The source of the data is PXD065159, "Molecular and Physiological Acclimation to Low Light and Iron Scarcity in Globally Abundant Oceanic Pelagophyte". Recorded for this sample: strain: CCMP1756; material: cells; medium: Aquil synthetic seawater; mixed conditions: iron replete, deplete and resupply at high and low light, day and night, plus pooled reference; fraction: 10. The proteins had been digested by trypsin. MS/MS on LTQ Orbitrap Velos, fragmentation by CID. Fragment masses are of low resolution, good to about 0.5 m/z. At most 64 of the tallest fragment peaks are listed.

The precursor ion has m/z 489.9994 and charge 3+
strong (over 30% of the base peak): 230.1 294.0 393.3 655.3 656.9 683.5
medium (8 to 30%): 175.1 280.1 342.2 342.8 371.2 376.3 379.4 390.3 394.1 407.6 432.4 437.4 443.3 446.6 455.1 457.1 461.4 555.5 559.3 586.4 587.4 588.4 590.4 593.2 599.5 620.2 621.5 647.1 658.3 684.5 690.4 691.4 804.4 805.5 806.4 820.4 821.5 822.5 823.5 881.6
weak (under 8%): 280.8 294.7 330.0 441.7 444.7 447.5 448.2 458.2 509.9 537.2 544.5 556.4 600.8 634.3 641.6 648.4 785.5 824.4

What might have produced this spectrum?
{"[+229.1629]-K[+229.1629]PTPPLK[+229.1629]": "90%"}

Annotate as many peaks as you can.
| m/z | ion |
|---|---|
| 294.0 | y3++ or b1++ |
| 342.2 | y4++ |
| 376.3 | y1 |
| 393.3 | y5++ or b3++ |
| 559.3 | a1 |
| 586.4 | y3 |
| 683.5 | y4 |
| 785.5 | b3 |
| 881.6 | y6 |